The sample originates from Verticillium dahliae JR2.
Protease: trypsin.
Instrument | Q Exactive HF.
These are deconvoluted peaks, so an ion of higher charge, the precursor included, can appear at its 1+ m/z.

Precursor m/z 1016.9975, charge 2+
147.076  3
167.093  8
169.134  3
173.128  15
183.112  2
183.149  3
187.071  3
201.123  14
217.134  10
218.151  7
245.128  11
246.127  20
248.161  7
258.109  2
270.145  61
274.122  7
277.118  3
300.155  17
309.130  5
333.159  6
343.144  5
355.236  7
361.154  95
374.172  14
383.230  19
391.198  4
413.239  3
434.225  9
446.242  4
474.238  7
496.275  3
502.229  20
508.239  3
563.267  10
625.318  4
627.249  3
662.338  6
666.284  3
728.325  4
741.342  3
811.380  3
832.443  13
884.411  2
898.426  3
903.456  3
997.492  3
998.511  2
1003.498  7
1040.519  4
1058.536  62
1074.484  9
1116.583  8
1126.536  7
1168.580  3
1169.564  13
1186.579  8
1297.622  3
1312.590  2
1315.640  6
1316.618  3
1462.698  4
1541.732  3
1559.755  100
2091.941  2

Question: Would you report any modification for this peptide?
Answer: Yes, specifically carbamidomethylation on C3.

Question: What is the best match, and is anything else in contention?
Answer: {"SLC(cam)IPFEQPEGLVEGETK": 0.99}

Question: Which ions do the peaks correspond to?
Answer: {"a2": 173.13, "b2-H2O": 183.11, "internal EG": 187.07, "b2": 201.12, "internal PF-CO": 217.13, "internal PF": 245.13, "internal LC(cam)-CO": 246.13, "y2": 248.16, "internal EQ": 258.11, "internal LC(cam)": 274.12, "internal FE": 277.12, "internal EGL": 300.16, "a3": 333.16, "b3-H2O": 343.14, "b3": 361.15, "internal PFE": 374.17, "y4": 434.23, "a4": 446.24, "b4": 474.24, "internal PEGLV": 496.28, "internal PFEQ": 502.23, "y5": 563.27, "internal PEGLVE": 625.32, "y6": 662.34, "internal PFEQPE": 728.33, "y8": 832.44, "y10-H2O": 1040.52, "y10": 1058.54, "y11-H2O": 1168.58, "y11-NH3": 1169.56, "y12-H2O": 1297.62, "y12": 1315.64, "y13": 1462.70, "y14": 1559.76}